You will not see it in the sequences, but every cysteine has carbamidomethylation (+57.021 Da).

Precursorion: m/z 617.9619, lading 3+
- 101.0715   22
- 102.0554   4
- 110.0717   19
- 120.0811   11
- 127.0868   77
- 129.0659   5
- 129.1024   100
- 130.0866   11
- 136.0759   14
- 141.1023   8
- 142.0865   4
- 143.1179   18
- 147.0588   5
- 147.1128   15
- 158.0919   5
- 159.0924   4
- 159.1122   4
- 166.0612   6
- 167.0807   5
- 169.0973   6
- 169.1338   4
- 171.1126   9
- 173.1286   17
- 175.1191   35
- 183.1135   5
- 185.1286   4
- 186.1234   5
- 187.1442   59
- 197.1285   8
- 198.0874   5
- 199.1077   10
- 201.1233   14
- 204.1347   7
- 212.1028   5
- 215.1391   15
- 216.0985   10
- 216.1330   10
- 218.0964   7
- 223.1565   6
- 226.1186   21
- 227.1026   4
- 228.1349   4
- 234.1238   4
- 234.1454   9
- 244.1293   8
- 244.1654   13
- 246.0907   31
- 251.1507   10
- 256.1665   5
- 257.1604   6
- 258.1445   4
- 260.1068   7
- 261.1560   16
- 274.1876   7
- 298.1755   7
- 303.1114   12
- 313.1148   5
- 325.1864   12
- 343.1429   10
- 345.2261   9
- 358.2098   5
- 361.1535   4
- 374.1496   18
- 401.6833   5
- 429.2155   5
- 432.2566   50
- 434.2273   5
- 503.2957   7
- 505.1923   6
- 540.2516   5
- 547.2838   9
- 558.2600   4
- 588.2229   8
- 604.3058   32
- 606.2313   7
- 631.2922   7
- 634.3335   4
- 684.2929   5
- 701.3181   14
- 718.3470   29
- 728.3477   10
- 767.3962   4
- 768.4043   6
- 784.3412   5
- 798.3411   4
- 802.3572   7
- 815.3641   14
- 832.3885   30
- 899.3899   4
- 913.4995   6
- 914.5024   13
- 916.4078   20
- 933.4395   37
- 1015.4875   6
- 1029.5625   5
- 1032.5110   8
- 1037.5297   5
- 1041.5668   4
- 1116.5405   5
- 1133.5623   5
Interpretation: [Carbamyl]-AMQMTLTVTNNGDSAVR
How sure: probable, 85%
Modifications: carbamylation on the N-terminus | Elemental formula: C73H126N24O28S2 | Error: +1.3 ppm | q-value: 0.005 | Measured neutral mass: 1850.864 Da
Peak identities: y_1 +R 175.1191, y_2 +V 274.1876, y_3 +A 345.2261, y_4 +S 432.2566, y_5 +D 547.2838, y_6 +G 604.3058, y_7 +N 718.3470, y_8 +N 832.3885, y_9 +T 933.4395, y_10 +V 1032.5110, y_11 +T 1133.5623, b_2 +[Carbamyl]-AM 246.0907, b_3 +Q 374.1496, b_4 +M 505.1923, y_1-17 158.0919, y_2-17 257.1604, y_8-17 815.3641, y_9-17 916.4078, y_10-17 1015.4875, b_5-18 588.2229, b_6-18 701.3181, b_7-18 802.3572, a_2 218.0964, internal SAV 258.1445, internal QMT-18 343.1429, internal QMT 361.1535, imm Q 101.0715

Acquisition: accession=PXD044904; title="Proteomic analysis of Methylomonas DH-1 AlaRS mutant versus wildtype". The sample was prepared from Methylomonas sp. Recorded for this sample: strain: DH-1; material: cells; medium: nitrate mineral salts medium with 20% methane. The protease used was trypsin. The measurements used Q Exactive Plus as the mass spectrometer and HCD for fragmentation.